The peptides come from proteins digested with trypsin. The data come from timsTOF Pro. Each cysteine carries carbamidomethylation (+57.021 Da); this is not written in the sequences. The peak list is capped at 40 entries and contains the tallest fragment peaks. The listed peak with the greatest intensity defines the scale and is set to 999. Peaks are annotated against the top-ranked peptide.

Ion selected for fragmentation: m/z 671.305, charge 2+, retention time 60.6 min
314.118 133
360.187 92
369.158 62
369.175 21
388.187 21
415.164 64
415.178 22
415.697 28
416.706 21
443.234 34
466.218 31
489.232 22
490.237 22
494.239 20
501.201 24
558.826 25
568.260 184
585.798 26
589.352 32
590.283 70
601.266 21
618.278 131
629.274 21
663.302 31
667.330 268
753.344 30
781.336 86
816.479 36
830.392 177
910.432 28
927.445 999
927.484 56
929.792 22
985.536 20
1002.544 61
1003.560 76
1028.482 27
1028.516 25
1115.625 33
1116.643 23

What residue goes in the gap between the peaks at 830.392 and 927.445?
For a gap of 97.053, the match is proline (P), with residue mass 97.053.

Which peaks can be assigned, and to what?
y7: 927.445
y5: 667.330
y4: 568.260
y6: 830.392
b3: 314.118
internal-PYVEE: 618.278
internal-PYVEEY: 781.336
b4: 415.164
y6 2+: 415.697
internal-PYVE: 489.232

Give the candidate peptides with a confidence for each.
[-17.0265]-QMATPYVEEYK
Match probability: 0.99
Close rivals: none

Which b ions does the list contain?
b3 and b4.